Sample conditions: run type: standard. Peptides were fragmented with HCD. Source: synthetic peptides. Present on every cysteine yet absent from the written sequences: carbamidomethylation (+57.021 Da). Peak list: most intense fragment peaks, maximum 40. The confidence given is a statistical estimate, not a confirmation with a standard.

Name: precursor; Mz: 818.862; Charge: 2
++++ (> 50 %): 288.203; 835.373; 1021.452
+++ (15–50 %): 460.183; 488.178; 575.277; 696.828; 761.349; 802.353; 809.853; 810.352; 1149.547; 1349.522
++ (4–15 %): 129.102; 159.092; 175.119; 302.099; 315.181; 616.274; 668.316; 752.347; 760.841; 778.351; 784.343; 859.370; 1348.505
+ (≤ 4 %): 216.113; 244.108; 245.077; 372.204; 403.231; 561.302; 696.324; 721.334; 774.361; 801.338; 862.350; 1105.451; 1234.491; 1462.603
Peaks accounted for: y1 +R = 175.119, y2 +I = 288.203, y3 +D = 403.231, y5 +SA = 561.302, y6 +C = 721.334, y7 +G = 778.351, y8 +G = 835.373, y9 +W = 1021.452, y10 +K = 1149.547, y10++ = 575.277, y11++ +W = 668.316, y12++ +G = 696.828, y13++ +E = 761.349, b2 +DE = 245.077, b3 +G = 302.099, b4 +W = 488.178, b5 +K = 616.274, b6 +W = 802.353, b7 +G = 859.370, b11 = 1234.491, b12 +D = 1349.522, b13 +I = 1462.603, y13-H2O++ = 752.347, b6-H2O = 784.343, a4 = 460.183, a6 = 774.361, p-H2O++ = 809.853, p-NH3++ = 810.352, internal GW-CO = 216.113, internal GW = 244.108, internal WK = 315.181, internal GWK = 372.204, immonium W = 159.092
Interpretation: DEGWKWGGCSADIR
Certainty: firm, 99%
Alternatives: none in contention
Mods: only the fixed ones; Monoisotopic mass: 1635.7100 Da; Matched intensity: 95%; Neutral mass: 1635.709 Da